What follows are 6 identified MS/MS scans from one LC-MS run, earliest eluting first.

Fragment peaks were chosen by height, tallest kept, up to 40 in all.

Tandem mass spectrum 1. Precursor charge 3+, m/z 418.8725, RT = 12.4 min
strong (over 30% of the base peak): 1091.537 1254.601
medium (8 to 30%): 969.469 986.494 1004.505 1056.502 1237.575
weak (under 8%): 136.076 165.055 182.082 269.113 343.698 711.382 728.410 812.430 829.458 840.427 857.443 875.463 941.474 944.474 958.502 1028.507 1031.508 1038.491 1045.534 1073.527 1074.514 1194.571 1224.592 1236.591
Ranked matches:
1. MRRQREESY 0.99
Cleavages seen: 3 of 8
Peak labels: 1254.601 -> precursor; 969.469 -> b7-NH3; 1056.502 -> b8-NH3; 986.494 -> b7; 136.076 -> immonium Y; 1073.527 -> b8; 958.502 -> a7; 840.427 -> b6-NH3; 182.082 -> y1; 1045.534 -> a8; 728.410 -> b5; 269.113 -> y2; 711.382 -> b5-NH3

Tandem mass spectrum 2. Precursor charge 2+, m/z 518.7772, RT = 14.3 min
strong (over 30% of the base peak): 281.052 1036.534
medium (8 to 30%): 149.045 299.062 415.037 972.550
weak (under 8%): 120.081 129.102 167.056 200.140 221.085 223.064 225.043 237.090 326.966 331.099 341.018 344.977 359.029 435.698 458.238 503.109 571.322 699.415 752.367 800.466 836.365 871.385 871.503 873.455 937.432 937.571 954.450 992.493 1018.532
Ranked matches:
1. TRAELKTAM(+15.99) 0.85
Cleavages seen: 5 of 8
Peak labels: 871.503 -> b8; 699.415 -> b6; 800.466 -> b7; 237.090 -> y2; 571.322 -> b5; 458.238 -> b4

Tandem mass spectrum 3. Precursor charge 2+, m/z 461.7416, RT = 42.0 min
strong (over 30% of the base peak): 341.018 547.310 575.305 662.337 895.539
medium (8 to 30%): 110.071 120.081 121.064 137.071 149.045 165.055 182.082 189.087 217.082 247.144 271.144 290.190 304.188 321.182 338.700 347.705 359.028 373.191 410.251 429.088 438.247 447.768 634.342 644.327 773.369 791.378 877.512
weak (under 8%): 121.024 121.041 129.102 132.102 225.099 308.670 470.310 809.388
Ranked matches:
1. (-17.03)-QRGLHSEL 0.98
Cleavages seen: 4 of 7
Peak labels: 547.310 -> a5; 575.305 -> b5; 662.337 -> b6; 110.071 -> immonium H; 773.369 -> b7-H2O; 644.327 -> b6-H2O; 791.378 -> b7; 410.251 -> a4; 634.342 -> a6; 438.247 -> b4; 132.102 -> y1

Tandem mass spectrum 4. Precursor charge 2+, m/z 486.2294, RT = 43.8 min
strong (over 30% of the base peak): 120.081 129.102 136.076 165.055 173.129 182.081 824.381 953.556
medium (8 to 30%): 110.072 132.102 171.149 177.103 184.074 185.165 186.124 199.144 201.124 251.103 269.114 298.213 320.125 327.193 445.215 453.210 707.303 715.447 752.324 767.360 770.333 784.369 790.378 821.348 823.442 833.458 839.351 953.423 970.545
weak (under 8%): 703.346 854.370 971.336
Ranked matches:
1. GKISEMGSY 0.90
Cleavages seen: 3 of 8
Peak labels: 182.081 -> y1; 136.076 -> immonium Y; 790.378 -> b8; 269.114 -> y2; 251.103 -> y2-H2O; 186.124 -> b2; 703.346 -> b7

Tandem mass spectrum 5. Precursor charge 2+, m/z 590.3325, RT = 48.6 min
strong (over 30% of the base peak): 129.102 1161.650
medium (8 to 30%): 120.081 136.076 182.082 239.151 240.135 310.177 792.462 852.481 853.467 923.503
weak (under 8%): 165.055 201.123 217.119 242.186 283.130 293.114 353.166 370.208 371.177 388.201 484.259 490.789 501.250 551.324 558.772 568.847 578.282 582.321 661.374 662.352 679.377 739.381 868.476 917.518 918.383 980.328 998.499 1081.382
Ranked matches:
1. QKMIQQIKY 0.99
Cleavages seen: 6 of 8
Peak labels: 136.076 -> immonium Y; 923.503 -> y7; 310.177 -> y2; 852.481 -> b7-H2O; 182.082 -> y1; 240.135 -> b2-NH3; 853.467 -> b7-NH3; 239.151 -> b2-H2O; 792.462 -> y6; 679.377 -> y5; 484.259 -> b4-NH3; 662.352 -> y5-NH3; 490.789 -> b8-H2O++; 501.250 -> int(MIQQ); 551.324 -> y4; 371.177 -> b3-NH3; 388.201 -> b3; 242.186 -> int(IK); 370.208 -> int(IQQ)

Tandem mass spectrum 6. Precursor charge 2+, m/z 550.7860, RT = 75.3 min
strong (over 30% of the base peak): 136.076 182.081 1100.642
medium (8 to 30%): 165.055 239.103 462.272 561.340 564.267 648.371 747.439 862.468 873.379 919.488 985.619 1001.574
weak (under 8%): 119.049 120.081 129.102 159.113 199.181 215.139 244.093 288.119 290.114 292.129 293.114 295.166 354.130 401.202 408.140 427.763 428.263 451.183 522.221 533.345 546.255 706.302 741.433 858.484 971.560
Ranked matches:
1. KGYLVSVDGY 0.99
Cleavages seen: 6 of 9
Peak labels: 182.081 -> y1; 136.076 -> immonium Y; 862.468 -> b8; 561.340 -> b5; 919.488 -> b9; 239.103 -> y2; 747.439 -> b7; 648.371 -> b6; 462.272 -> b4; 401.202 -> int(VSVD); 354.130 -> y3; 533.345 -> a5; 522.221 -> y5-H2O

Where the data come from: The sample comes from Homo sapiens. Digestion protocol: none (no protease). Instrument = Orbitrap Ascend.